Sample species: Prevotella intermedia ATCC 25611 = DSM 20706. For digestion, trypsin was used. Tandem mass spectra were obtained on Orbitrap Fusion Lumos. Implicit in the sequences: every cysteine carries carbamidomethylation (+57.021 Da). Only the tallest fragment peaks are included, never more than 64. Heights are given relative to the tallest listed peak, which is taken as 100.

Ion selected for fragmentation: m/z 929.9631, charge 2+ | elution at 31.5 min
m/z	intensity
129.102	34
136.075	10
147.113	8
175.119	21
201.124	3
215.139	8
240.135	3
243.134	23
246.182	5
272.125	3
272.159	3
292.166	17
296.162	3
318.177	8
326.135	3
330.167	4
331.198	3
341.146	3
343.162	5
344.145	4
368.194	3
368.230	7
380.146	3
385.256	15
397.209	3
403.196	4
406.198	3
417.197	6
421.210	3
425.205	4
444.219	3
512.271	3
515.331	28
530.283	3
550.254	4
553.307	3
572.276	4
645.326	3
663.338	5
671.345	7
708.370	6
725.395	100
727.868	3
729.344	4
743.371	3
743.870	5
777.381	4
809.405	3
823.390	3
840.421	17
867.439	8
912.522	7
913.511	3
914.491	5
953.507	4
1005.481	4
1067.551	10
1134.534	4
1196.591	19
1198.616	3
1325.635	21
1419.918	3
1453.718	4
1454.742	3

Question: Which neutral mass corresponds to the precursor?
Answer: With 1.00728 as the proton mass, (m/z − 1.00728) × 2 = 1857.912 Da.

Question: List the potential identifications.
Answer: IEYKEENIDPNEPLR - almost certain

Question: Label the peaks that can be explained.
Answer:
136.075: Imm-Y
175.119: y1
215.139: a2
243.134: b2
292.166: internal YK
341.146: internal PNE
343.162: internal NID
368.230: y3-NH3
385.256: y3
403.196: internal EYK-H2O
406.198: b3
421.210: internal EYK
550.254: internal EYKE
645.326: b5-H2O
663.338: b5
708.370: y6-NH3
725.395: y6
823.390: y7-NH3
840.421: y7
953.507: y8
1067.551: y9
1134.534: b9
1196.591: y10
1325.635: y11
1453.718: y12

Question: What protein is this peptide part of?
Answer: Pseudouridine synthase (CTM62_03555, A0A2D3L5P7), residues 254 to 268; number of other genes with the same peptide: 9.

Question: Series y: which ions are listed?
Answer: y1, y3, y6, y7, y8, y9, y10, y11 and y12.

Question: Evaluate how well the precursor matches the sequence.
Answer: Calculation gives m/z 929.9627, hence an error of +0.4 ppm.